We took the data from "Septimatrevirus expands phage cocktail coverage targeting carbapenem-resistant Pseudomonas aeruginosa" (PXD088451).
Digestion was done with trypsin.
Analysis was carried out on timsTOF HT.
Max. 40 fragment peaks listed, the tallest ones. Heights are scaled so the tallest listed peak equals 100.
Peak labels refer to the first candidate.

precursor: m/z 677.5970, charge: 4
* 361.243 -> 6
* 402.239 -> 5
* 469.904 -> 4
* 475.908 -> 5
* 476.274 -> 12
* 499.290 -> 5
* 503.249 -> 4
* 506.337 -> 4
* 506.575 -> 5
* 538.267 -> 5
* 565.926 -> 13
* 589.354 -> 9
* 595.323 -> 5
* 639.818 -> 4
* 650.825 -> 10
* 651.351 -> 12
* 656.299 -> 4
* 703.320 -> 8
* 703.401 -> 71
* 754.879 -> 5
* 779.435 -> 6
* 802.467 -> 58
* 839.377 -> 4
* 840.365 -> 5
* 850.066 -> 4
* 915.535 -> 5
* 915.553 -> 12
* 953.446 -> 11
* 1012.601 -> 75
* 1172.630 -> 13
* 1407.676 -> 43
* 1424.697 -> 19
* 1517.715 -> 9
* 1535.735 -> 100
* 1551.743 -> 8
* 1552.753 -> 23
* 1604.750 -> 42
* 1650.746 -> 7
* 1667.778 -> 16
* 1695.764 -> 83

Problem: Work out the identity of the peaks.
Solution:
- 361.243: y3
- 476.274: y4
- 538.267: b5
- 565.926: b15^3+
- 589.354: y5
- 639.818: b12^2+
- 651.351: b6
- 703.401: y6
- 779.435: b7
- 802.467: y7
- 839.377: b15-18^2+
- 915.553: y8
- 953.446: b17^2+
- 1012.601: y9
- 1172.630: y10
- 1407.676: b13
- 1517.715: b14-18
- 1535.735: b14
- 1695.764: b15

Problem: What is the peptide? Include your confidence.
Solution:
  LASEHLKPGC[Carbamidomethyl]QGEQC[Carbamidomethyl]PLVNIDTLK - 99%